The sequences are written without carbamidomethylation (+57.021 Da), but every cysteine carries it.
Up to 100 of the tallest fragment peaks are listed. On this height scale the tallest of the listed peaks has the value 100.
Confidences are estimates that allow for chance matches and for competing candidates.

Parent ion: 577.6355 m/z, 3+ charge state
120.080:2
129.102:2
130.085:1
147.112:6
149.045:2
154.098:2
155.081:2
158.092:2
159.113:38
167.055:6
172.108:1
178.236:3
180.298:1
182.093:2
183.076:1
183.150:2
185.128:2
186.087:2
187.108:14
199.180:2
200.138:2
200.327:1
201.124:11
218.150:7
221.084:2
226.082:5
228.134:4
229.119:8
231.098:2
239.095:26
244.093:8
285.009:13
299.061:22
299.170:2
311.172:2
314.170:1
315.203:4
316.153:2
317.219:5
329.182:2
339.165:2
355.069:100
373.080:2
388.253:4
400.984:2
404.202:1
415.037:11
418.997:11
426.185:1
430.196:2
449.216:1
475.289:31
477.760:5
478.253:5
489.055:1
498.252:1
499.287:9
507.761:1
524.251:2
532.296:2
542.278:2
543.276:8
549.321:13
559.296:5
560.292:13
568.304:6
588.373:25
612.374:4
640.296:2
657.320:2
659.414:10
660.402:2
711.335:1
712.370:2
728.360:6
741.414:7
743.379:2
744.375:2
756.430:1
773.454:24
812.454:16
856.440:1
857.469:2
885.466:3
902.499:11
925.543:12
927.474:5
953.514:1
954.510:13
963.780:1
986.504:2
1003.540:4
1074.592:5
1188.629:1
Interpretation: SVENLNATENAISAVAK
Est. probability: 0.99
Mods: none
Monoisotopic mass: 1729.8846 Da
Error: +0.0 ppm
Matched intensity: 37%
Cleavages seen: 15 of 16
Measured neutral mass: 1729.885 Da
Peak identities: 129.10: y1-H2O | 130.09: y1-NH3 | 147.11: y1 | 159.11: y3^2+ | 187.11: b2 | 200.14: y2-H2O | 201.12: y2-NH3 | 218.15: y2 | 299.17: internal LNA | 316.15: b3 | 317.22: y3 | 329.18: internal SAVA | 388.25: y4 | 430.20: b4 | 475.29: y5 | 543.28: b5 | 588.37: y6 | 640.30: b6-NH3 | 657.32: b6 | 659.41: y7 | 711.34: b7-NH3 | 728.36: b7 | 756.43: y8-NH3 | 773.45: y8 | 885.47: y9-NH3 | 902.50: y9 | 986.50: y10-NH3 | 1003.54: y10 | 1074.59: y11 | 1188.63: y12

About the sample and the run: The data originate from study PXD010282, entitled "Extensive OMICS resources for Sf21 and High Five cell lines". The study covers Spodoptera frugiperda and Trichoplusia ni. Sample details: strain: High Five; material: cells; extract: tryptic peptides, high pH reversed-phase prefractionated; method: MaxQuant Andromeda peak list, HCD FTMS. Digestion enzyme: trypsin. Fragment m/z values are singly charged equivalents where a charge could be assigned, and as recorded otherwise.